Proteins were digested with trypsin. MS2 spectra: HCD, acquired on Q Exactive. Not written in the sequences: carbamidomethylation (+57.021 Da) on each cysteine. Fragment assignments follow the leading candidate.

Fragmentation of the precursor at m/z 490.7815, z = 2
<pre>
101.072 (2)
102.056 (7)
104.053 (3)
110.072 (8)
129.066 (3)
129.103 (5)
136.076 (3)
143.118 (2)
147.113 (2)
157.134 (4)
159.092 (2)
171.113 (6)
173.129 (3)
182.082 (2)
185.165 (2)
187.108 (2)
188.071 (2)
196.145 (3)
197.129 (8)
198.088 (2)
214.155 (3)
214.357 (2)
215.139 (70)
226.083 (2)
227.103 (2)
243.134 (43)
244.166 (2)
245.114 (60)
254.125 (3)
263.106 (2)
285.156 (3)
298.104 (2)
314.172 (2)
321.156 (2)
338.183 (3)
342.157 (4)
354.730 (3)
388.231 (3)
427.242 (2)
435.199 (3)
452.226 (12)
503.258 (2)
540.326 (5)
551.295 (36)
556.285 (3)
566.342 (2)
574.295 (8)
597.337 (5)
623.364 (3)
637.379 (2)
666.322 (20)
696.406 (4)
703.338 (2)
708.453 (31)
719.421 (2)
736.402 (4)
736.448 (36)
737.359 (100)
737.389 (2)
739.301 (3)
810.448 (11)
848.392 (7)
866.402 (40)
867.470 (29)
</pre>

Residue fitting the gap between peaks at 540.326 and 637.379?
Measured gap 97.053 versus residue mass 97.053: a match to proline (P).

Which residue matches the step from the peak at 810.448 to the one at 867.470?
Delta = 57.022; match: glycine (G) (residue mass 57.021).

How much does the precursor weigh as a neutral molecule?
The value is 979.548 Da, the product of (m/z − 1.00728) and 2.

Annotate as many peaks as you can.
y2 +PE at 245.114, y5 +RPV at 597.337, y6 +V at 696.406, y7 +N at 810.448, y8 +G at 867.470, b2 +IG at 171.113, b3 +N at 285.156, b5 +VR at 540.326, b6 +P at 637.379, b7 +V at 736.448, y2-H2O at 227.103, b7-NH3 at 719.421, a2 at 143.118, a7 at 708.453, int GNVR at 427.242, immonium E at 102.056

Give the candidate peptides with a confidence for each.
IGNVRPVPE
Posterior probability: 0.99

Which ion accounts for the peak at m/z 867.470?
The ion y8 gives the peak at m/z 867.470; it corresponds to the last 8 residues (GNVRPVPE), charge 1+.

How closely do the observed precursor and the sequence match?
The error is +3.4 ppm, given a calculated m/z of 490.7798.

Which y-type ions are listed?
y2, y5, y6, y7 and y8.